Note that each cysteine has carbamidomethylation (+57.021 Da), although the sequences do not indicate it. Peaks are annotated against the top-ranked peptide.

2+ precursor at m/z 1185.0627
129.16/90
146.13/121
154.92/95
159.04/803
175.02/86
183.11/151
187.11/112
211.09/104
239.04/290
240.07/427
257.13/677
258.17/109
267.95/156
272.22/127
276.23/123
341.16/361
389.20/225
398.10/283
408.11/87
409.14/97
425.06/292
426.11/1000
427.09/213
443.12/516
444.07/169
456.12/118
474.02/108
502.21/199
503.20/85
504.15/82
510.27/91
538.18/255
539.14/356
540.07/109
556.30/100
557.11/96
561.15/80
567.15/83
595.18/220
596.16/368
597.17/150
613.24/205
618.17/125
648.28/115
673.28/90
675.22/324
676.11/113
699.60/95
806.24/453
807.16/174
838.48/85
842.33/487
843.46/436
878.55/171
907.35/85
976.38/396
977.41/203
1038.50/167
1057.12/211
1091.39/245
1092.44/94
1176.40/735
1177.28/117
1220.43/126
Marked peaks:
175.02 y1
276.23 y2
389.20 y3
504.15 y4
618.17 y5
675.22 y6
806.24 y7
976.38 y9
1091.39 y10
1220.43 y11
907.35 y16++
1057.12 y18++
257.13 b2
443.12 b3
556.30 b4
613.24 b5
239.04 b2-H2O
240.07 b2-NH3
425.06 b3-H2O
426.11 b3-NH3
538.18 b4-H2O
539.14 b4-NH3
595.18 b5-H2O
596.16 b5-NH3
1176.40 p-H2O++
159.04 W immonium
427.09 b3-NH3 isotope
444.07 b3 isotope
540.07 b4-NH3 isotope
597.17 b5-NH3 isotope
676.11 y6 isotope
807.16 y7 isotope
977.41 y9 isotope
1092.44 y10 isotope
Sequence: QQWLGPIYYEDGIMGNDITR (high, 99%)
Molecular formula: C106H157N27O33S; Error: -2.1 ppm; Intensity explained: 69%; Bonds covered: 14 of 19; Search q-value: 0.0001; Neutral mass: 2368.111 Da

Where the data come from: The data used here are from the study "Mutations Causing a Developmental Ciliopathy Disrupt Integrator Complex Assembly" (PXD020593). The study's record names Drosophila melanogaster and Homo sapiens. Conditions of this sample: strain: S2. The peptides come from proteins digested with trypsin. Measured on Orbitrap Fusion. The fragment scans are low resolution (about ±0.5 m/z).